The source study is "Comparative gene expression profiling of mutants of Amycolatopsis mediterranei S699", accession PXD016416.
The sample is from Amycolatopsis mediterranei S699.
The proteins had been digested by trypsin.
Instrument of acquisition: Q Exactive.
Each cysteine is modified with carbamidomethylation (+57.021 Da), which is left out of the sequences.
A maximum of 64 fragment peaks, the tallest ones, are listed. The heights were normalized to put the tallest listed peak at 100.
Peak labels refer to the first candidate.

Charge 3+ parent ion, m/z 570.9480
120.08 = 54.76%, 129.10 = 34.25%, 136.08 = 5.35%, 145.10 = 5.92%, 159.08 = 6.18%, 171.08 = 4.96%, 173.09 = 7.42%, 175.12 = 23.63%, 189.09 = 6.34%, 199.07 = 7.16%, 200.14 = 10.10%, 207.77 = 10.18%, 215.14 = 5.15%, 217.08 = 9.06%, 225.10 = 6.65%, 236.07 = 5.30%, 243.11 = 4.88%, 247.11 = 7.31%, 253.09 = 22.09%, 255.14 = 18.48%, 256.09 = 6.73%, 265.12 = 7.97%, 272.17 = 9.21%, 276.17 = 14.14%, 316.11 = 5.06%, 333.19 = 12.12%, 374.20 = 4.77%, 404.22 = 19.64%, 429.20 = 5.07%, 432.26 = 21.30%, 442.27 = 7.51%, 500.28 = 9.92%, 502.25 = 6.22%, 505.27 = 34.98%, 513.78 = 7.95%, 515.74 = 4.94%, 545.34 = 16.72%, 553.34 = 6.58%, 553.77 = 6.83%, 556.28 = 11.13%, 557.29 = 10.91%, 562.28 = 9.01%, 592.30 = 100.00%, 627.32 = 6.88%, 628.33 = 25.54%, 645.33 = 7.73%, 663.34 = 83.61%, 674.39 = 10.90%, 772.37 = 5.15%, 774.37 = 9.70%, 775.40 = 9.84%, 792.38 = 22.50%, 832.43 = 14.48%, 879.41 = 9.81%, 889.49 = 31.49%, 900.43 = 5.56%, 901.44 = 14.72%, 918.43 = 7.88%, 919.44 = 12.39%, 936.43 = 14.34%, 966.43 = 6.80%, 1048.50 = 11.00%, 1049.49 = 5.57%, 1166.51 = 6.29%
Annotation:
y1 +R	175.12
y2 +T	276.17
y3 +Q	404.22
y4 +T	505.27
y5 +S	592.30
y6 +A	663.34
y7 +E	792.38
y8 +S	879.41
y9 +G	936.43
b2 +AK	200.14
b4 +IE	442.27
b5 +D	557.29
b6 +A	628.33
b7 +F	775.40
b8 +G	832.43
b9 +S	919.44
b10 +E	1048.50
y6-H2O	645.33
y7-H2O	774.37
y9-H2O	918.43
b9-H2O	901.44
b10-H2O²⁺	515.74
int(AS)	159.08
int(ST-H2O)	171.08
int(ST)	189.09
int(SE-H2O)	199.07
int(SE)	217.08
int(EDA)	316.11
int(IEDA)	429.20
imm F	120.08
Suggested sequence: AKIEDAFGSEASTQTR, near certain
Formula: C71H115N21O28 | Theoretical neutral mass: 1709.8220 Da | Precursor error: +0.1 ppm | Explained intensity: 62% | Backbone bonds with an ion: 13 of 15 | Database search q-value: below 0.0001 | Protein: GlmZ(SRNA)-inactivating NTPase (RAM_14125, A0A9R0NVC5) | Protein positions: 148-163 | Species: Amycolatopsis mediterranei | Observed mass: 1709.822 Da
Looks chimeric with: TAAAHGVDAGDAELVASR/3 at m/z 570.95, with b2 173.09, y3 333.19, y4 432.26, y5 545.34, b11 966.43, b13 1166.51